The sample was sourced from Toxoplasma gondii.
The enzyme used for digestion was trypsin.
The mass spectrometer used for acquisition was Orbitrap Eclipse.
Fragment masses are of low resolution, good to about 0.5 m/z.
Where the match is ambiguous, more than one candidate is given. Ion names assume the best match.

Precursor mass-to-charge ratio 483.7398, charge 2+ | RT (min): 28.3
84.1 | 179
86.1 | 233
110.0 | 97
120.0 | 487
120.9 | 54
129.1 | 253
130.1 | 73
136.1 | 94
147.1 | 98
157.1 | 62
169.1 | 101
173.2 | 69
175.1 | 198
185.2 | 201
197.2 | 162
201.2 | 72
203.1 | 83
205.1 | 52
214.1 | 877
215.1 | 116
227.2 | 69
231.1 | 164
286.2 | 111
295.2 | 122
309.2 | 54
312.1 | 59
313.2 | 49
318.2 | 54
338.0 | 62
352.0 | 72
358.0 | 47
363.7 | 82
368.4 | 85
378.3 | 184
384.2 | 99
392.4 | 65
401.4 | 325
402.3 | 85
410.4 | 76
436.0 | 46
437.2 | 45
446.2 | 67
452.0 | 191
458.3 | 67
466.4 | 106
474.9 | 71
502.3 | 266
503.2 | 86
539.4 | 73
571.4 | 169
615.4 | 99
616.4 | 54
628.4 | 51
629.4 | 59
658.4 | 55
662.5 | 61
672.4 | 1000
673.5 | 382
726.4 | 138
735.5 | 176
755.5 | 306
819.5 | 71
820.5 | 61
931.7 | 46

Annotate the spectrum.
86.1 is imm L/I, 157.1 is y1-18, 175.1 is y1, 286.2 is y2-18, 295.2 is b2, 384.2 is y3-17, 401.4 is y3, 402.3 is y3+i, 410.4 is y7(2+), 474.9 is p-18(2+), 502.3 is y4, 503.2 is y4+i, 615.4 is y5, 672.4 is y6, 673.5 is y6+i, 819.5 is y7

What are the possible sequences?
FM[+15.9949]GLTPER (99%)